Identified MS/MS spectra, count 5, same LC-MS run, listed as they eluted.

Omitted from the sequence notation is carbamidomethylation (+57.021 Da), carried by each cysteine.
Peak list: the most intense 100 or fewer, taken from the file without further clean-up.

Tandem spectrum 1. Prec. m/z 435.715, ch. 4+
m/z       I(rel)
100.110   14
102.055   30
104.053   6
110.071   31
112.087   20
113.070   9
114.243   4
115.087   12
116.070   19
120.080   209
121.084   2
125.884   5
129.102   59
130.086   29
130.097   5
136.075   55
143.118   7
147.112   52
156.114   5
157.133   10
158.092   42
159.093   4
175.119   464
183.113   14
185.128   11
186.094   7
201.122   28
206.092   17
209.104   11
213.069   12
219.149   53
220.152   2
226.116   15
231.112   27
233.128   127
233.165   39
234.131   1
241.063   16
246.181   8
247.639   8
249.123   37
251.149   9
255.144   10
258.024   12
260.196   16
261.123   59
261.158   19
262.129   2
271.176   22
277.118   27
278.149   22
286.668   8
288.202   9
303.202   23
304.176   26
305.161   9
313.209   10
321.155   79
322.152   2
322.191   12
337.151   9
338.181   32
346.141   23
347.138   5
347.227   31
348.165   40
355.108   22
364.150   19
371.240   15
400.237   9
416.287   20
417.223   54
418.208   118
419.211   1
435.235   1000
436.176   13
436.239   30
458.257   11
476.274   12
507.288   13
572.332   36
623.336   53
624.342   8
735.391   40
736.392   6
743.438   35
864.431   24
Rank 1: VEFEENKEYHLFR - probable, 90%
Matched intensity: 29%; Backbone bonds with an ion: 5 of 12; Source protein: 10 kDa heat shock protein, mitochondrial (g.20574, A0A1B6FW09); Residues the ladder does not order: V1-K7, H10-L11
Peak identities: 175.119 is y1, 322.191 is y2, 572.332 is y4, 286.668 is y4(2+), 735.391 is y5, 864.431 is y6, 158.092 is y1-NH3, 304.176 is y2-H2O, 305.161 is y2-NH3, 201.122 is a2, 102.055 is Imm-E, 110.071 is Imm-H, 112.087 is Imm-R-NH3, 120.080 is Imm-F, 136.075 is Imm-Y, 121.084 is Imm-F iso1, 736.392 is y5 iso1

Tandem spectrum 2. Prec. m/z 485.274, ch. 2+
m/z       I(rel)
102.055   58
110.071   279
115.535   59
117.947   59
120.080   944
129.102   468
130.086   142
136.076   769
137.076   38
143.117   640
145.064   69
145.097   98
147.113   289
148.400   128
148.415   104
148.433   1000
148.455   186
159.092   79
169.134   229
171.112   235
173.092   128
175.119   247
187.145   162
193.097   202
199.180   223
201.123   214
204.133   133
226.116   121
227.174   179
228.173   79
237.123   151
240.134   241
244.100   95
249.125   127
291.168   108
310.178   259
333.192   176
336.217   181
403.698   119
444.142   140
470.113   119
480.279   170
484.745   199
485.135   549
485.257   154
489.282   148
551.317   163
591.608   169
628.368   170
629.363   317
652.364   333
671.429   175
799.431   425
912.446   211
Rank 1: GIFTAGLYK - secure, 99%
Matched intensity: 39%; Backbone bonds with an ion: 6 of 8; Source protein: Phosphatidate cytidylyltransferase, mitochondrial (g.3122, A0A1B6GIB4); Residues the ladder does not order: G1-I2, G6-L7
Peak identities: 147.113 is y1, 310.178 is y2, 480.279 is y4, 551.317 is y5, 652.364 is y6, 799.431 is y7, 171.112 is b2, 129.102 is y1-H2O, 130.086 is y1-NH3, 143.117 is a2, 120.080 is Imm-F, 136.076 is Imm-Y

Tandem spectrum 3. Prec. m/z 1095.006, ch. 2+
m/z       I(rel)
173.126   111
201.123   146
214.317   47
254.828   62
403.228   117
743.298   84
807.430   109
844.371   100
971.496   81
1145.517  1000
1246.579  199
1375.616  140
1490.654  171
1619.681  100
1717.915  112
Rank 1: TVIGAQEDETPGFYYDVER - probable, 90%
Matched intensity: 84%; Backbone bonds with an ion: 8 of 18; Residues the ladder does not order: T1-V2, I3-Q6, P11-F13, Y14-D16, V17-R19
Peak identities: 403.228 is y3, 844.371 is y6, 1145.517 is y9, 1246.579 is y10, 1375.616 is y11, 1490.654 is y12, 1619.681 is y13, 201.123 is b2, 173.126 is a2, 743.298 is internal-PGFYYD

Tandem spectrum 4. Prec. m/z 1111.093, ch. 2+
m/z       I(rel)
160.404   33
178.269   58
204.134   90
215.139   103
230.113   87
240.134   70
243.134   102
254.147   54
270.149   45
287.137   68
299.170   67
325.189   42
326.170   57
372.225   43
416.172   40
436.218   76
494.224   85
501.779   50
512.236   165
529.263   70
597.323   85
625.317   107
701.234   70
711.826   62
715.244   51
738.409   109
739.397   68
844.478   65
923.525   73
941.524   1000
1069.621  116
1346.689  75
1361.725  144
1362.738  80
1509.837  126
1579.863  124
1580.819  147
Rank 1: ELTQGIAFYEKPPTSELLGK - probable, 90%
Matched intensity: 60%; Backbone bonds with an ion: 7 of 19; Source protein: GST N-terminal domain-containing protein (g.30810, A0A1B6FNF3); Residues the ladder does not order: E1-L2, T3-G5, I6-F8, Y9-E10, P13-L18, G19-K20
Peak identities: 204.134 is y2, 844.478 is y8, 941.524 is y9, 1069.621 is y10, 1361.725 is y12, 243.134 is b2, 529.263 is b5, 923.525 is y9-H2O, 326.170 is b3-H2O, 512.236 is b5-NH3, 625.317 is b6-NH3, 215.139 is a2, 230.113 is internal-TQ, 299.170 is internal-QGI, 1362.738 is y12 iso1

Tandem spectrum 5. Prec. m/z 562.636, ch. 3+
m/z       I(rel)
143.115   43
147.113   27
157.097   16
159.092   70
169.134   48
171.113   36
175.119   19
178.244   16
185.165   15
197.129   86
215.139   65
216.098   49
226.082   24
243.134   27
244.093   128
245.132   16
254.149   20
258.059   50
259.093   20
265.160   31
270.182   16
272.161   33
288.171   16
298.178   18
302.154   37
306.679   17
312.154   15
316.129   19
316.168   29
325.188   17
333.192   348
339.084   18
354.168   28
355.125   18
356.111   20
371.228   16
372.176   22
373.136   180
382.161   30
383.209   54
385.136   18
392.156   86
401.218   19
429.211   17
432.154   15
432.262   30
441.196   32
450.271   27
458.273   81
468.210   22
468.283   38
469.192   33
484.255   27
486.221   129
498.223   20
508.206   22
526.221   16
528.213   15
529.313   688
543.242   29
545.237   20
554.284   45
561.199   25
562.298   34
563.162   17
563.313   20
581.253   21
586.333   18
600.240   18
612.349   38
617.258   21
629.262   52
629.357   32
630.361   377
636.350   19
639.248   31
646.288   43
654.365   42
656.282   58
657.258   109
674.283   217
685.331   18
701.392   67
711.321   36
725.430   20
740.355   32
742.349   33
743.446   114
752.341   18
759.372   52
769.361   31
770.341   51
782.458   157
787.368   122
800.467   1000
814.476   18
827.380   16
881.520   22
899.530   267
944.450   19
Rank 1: NEELMGIVGLTPVWK - secure, 99%
Matched intensity: 79%; Backbone bonds with an ion: 13 of 14; Source protein: Glutamate dehydrogenase (g.30546, A0A1B6F7Z4); Residues the ladder does not order: N1-E2
Peak identities: 147.113 is y1, 333.192 is y2, 432.262 is y3, 529.313 is y4, 265.160 is y4(2+), 630.361 is y5, 743.446 is y6, 800.467 is y7, 899.530 is y8, 450.271 is y8(2+), 244.093 is b2, 373.136 is b3, 486.221 is b4, 617.258 is b5, 674.283 is b6, 787.368 is b7, 316.168 is y2-NH3, 612.349 is y5-H2O, 306.679 is y5-H2O(2+), 725.430 is y6-H2O, 782.458 is y7-H2O, 881.520 is y8-H2O, 226.082 is b2-H2O, 355.125 is b3-H2O, 356.111 is b3-NH3, 468.210 is b4-H2O, 469.192 is b4-NH3, 600.240 is b5-NH3, 657.258 is b6-NH3, 769.361 is b7-H2O, 770.341 is b7-NH3, 216.098 is a2, 646.288 is a6, 759.372 is a7, 157.097 is internal-VG, 169.134 is internal-PV-CO, 171.113 is internal-GI, 197.129 is internal-PV, 215.139 is internal-LT, 245.132 is internal-LM, 254.149 is internal-GLT-H2O, 259.093 is internal-EE, 270.182 is internal-GIV, 272.161 is internal-GLT, 298.178 is internal-TPV, 302.154 is internal-LMG, 354.168 is internal-EEL-H2O, 371.228 is internal-VGLT, 372.176 is internal-EEL, 383.209 is internal-PVW, 484.255 is internal-TPVW, 159.092 is Imm-W
Probable co-eluting peptide: EIWEISILATAPSVR (3+, m/z 562.31): 175.119 is y1, 243.134 is b2, 429.211 is b3, 458.273 is y4, 701.392 is y7, 814.476 is y8

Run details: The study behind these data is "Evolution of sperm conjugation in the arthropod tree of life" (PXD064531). Spermatostyles microdissected from seminal vesicles, sperm removed, solubilised in Laemmli buffer, separated by SDS-PAGE into 4 slices, in-gel trypsin digestion; nanoLC C18 90 min gradient on Orbitrap Fusion Lumos, data-dependent top-20 CID MS/MS. Conditions of this sample: organism: Cuerna striata; material: spermatostyles (pooled from several males); extract: SDS-PAGE gel slice, in-gel tryptic digest; fraction: gel slice 3. Digestion: trypsin. Data acquired on Orbitrap Fusion Lumos.